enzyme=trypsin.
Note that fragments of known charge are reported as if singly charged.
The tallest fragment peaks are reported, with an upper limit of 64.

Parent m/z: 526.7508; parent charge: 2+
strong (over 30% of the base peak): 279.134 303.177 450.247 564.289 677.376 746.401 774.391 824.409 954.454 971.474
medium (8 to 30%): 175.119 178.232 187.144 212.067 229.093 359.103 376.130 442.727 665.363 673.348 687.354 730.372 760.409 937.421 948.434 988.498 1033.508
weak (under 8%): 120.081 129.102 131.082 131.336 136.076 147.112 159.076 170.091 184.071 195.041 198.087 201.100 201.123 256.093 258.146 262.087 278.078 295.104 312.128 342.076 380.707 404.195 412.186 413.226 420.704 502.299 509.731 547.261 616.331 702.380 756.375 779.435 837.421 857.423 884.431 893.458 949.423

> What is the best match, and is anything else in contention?
NNM[Oxidation]LNFGAR
Confidence: 0.99

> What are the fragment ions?
- 120.081: F immonium
- 175.119: y1
- 201.100: a2
- 212.067: b2-NH3
- 229.093: b2
- 303.177: y3
- 312.128: b3-CH4SO
- 359.103: b3-NH3
- 376.130: b3
- 404.195: y7-NH3(2+)
- 450.247: y4
- 547.261: y5-NH3
- 564.289: y5
- 677.376: y6
- 760.409: y7-CH4SO
- 824.409: y7

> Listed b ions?
b2 and b3.

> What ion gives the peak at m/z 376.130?
It is b3 at m/z 376.130: the first 3 residues (NNM), charge 1+.

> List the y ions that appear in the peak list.
y1, y3, y4, y5, y6 and y7.